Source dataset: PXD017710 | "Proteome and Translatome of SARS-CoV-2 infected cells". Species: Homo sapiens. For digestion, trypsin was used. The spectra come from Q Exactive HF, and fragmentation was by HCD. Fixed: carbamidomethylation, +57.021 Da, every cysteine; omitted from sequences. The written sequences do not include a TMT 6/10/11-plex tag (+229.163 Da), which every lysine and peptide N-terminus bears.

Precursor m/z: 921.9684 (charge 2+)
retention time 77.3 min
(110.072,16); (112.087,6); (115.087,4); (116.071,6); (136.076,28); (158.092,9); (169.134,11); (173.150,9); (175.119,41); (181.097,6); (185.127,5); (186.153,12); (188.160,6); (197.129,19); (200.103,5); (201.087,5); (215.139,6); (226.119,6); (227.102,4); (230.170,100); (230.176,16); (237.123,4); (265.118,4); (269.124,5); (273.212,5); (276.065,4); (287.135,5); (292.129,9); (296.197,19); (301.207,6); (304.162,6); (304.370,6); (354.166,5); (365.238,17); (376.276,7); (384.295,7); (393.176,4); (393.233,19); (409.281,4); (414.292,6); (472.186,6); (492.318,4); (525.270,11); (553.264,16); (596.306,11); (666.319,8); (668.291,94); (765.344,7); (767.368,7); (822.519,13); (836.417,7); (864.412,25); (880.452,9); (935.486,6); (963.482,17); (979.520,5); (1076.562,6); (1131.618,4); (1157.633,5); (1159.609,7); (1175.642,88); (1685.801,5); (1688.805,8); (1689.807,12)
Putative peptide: YCDPVVLTYQAER
Confidence: almost certain, 99%
PTMs: only the fixed ones; Chemical formula: C79[13C]4H128N19[15N]O25S; Matched intensity: 77%; Bonds covered: 10 of 12; From protein: CCR4-NOT transcription complex subunit 1 (CNOT1, A5YKK6); Organism: Homo sapiens
Annotation:
ion	m/z
intact tag	230.170
b3	668.291
y10	1175.642
y1	175.119
Y immonium	136.076
b5	864.412
int. PVV	296.197
int. PV	197.129
b1	393.233
b6	963.482
a1	365.238
b2	553.264
int. PV-CO	169.134
a2	525.270
y1-NH3	158.092
int. YQ	292.129
y7	880.452
y5	666.319
b8-H2O	1159.609
b4	765.344
a5	836.417
y6	767.368
y2	304.162
b7	1076.562
int. CDPV	472.186
a6	935.486
R-NH3 immonium	112.087
int. LT	215.139
y8	979.520
int. AE	201.087
y2-NH3	287.135
int. QA	200.103
y10-H2O	1157.633
int. CD	276.065
int. PVVL	409.281
int. TY-CO	237.123
int. TYQ	393.176
int. TY	265.118